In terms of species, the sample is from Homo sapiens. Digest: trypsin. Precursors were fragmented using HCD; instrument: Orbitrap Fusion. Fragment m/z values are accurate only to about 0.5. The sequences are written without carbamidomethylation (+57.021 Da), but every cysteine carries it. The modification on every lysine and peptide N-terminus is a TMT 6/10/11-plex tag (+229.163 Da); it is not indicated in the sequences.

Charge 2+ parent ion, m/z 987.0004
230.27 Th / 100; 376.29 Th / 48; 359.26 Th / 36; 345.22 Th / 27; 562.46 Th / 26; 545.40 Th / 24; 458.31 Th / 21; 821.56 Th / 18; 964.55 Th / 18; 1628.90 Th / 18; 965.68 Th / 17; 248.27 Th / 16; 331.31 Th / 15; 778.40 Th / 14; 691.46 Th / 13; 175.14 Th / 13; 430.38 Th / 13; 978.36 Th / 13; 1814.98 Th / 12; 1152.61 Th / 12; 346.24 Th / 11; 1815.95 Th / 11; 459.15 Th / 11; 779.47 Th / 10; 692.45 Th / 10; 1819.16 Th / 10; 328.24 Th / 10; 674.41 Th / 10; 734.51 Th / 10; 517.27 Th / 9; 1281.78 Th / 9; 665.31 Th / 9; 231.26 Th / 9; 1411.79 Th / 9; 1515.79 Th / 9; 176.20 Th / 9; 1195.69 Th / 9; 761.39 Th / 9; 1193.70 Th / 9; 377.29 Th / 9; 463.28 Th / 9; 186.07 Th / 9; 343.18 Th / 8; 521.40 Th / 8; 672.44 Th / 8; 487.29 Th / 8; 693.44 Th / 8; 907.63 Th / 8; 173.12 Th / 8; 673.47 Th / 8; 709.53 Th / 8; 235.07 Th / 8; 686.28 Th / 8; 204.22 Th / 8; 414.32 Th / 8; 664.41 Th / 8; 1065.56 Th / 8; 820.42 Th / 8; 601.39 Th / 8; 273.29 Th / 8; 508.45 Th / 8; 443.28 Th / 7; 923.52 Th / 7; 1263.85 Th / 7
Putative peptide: EVSFQ[Deamidated]STGESEWK
Estimated probability: 98%
Competing matches: -
Monoisotopic mass: 1971.9831 Da
Error: +1.6 ppm
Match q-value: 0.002
Source protein: Complement component 1 Q subcomponent-binding protein, mitochondrial (C1QBP, Q07021)
Neutral mass: 1971.986 Da
Order not fixed by the main ion series: none
Assigned peaks:
y1	376.29
y2	562.46
y3	691.46
y4	778.40
y5	907.63
y6	964.55
y7	1065.56
y8	1152.61
y9	1281.78
y11	1515.79
b1	359.26
b2	458.31
b3	545.40
b4	692.45
b5	821.56
b9	1195.69
y4-17	761.39
y9-18	1263.85
a1	331.31
a2	430.38
a3	517.27
a4	664.41
b4-18 or y3-17	674.41
b11 or y10-17	1411.79
precursor-18^2	978.36
y1 isotope	377.29